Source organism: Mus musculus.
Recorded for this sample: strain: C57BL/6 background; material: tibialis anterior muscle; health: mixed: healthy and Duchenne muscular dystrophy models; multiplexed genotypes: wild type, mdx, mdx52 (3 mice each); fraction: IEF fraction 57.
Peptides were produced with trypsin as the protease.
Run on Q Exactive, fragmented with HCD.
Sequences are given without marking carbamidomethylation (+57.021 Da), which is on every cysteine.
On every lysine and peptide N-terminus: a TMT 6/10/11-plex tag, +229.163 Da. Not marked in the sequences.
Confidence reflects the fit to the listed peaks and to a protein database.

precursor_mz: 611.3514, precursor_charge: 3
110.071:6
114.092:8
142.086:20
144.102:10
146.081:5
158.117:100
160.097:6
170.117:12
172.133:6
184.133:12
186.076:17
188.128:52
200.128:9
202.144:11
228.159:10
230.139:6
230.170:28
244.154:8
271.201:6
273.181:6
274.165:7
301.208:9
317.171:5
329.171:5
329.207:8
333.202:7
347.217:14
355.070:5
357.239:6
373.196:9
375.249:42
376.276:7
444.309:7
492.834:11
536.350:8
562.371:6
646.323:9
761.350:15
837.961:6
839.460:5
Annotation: 230.170 [whole tag] | 301.208 [b1+] | 376.276 [y1+] | 444.309 [y4++] | 492.834 [y5++] | 536.350 [y6++] | 646.323 [b4+] | 761.350 [b5+]
Ranking:
  ATEDDSPPGKK (90%)
Modified residues: only the fixed ones
Calculated mass: 1831.0296 Da
Precursor mass error: +1.5 ppm
Protein: Poly [ADP-ribose] polymerase 2 (Parp2, O88554)
Neutral mass: 1831.032 Da
Residues the ladder does not order: T2-D4, P8-K10